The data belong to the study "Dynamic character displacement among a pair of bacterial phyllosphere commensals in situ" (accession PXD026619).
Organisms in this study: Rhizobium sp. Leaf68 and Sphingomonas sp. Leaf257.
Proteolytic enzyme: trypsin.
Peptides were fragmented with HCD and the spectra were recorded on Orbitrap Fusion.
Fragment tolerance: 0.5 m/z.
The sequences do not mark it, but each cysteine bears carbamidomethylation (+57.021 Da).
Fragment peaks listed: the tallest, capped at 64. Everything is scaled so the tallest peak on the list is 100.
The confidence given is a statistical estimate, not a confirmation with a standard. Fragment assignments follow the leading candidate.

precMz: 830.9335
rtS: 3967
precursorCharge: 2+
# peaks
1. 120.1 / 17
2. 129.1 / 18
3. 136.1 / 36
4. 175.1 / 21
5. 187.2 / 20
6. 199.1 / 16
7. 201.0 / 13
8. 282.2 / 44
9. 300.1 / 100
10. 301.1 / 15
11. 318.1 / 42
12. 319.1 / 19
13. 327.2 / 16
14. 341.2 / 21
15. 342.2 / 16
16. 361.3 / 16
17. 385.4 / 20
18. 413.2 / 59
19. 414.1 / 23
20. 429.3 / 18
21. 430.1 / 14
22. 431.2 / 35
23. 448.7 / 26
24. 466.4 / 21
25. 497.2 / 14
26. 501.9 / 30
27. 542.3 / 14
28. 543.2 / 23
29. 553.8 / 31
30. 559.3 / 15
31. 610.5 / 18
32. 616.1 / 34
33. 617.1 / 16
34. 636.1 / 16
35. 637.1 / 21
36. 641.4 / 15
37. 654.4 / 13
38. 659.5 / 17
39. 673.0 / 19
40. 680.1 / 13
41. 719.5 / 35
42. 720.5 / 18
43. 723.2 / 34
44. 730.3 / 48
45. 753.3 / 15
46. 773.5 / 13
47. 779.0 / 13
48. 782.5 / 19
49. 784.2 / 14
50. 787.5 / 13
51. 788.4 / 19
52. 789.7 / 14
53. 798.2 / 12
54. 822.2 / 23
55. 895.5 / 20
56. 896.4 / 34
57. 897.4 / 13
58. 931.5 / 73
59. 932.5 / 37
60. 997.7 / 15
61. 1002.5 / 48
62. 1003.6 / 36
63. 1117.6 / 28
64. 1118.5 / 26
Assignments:
175.1 → y_1 +R
361.3 → y_3 +SV
719.5 → y_6 +KMV
931.5 → y_8 +PD
466.4 → y_8²⁺
1002.5 → y_9 +A
501.9 → y_9²⁺
1117.6 → y_10 +D
559.3 → y_10²⁺
616.1 → y_11²⁺ +L
723.2 → y_13²⁺ +TI
773.5 → y_14²⁺ +T
318.1 → b_3 +DTT
431.2 → b_4 +I
730.3 → b_7 +LDA
199.1 → b_2-H2O
300.1 → b_3-H2O
413.2 → b_4-H2O
641.4 → b_6-H2O
822.2 → precursor-H2O²⁺
414.1 → b_4-H2O iso1
720.5 → y_6 iso1
932.5 → y_8 iso1
1003.6 → y_9 iso1
Interpretation: DTTILDAPDKMVSVR
Match probability: 99%
Mods: none; Chemical formula: C70H121N19O25S; Monoisotopic mass: 1659.8502 Da; Intensity explained: 52%; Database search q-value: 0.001; Neutral mass: 1659.852 Da